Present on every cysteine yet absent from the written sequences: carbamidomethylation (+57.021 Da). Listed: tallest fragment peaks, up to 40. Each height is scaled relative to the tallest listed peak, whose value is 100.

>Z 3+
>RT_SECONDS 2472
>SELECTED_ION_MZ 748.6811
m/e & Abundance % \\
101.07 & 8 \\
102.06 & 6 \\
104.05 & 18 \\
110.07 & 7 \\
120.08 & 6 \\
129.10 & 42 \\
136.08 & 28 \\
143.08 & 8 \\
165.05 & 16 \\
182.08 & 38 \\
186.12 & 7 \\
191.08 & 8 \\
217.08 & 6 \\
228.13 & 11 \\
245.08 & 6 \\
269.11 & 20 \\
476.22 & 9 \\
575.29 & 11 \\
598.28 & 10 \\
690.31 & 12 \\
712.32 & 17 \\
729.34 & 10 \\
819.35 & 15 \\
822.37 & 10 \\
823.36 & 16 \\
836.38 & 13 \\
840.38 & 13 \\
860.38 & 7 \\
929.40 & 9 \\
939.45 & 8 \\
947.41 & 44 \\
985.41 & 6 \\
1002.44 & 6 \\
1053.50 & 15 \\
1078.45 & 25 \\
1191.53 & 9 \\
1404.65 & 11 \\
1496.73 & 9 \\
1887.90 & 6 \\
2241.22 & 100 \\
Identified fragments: 182.08 y1, 269.11 y2, 598.28 y5, 712.32 y6, 840.38 y7, 939.45 y8, 1053.50 y9, 476.22 b4, 575.29 b5, 690.31 b6, 819.35 b7, 947.41 b8, 1078.45 b9, 1191.53 b10, 1404.65 b12, 822.37 y7-H2O, 823.36 y7-NH3, 929.40 b8-H2O, 191.08 a2, 217.08 int. DE-CO, 228.13 int. LN, 245.08 int. DE, 101.07 immonium Q, 102.06 immonium E, 104.05 immonium M, 136.08 immonium Y
Top candidate: SMKEVDEQMLNVQNKNSSY - 99%
Chemical formula: C92H150N26O35S2 | Theoretical neutral mass: 2243.0198 Da | Share of listed intensity explained: 61% | Bonds covered: 13 of 18 | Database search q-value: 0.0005 | Neutral mass: 2243.021 Da | Order not shown by the fragments: S1-E4, K15-S17

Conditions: The specimen is from Mus musculus. Digestion protocol: none (no protease). Source instrument: Q Exactive.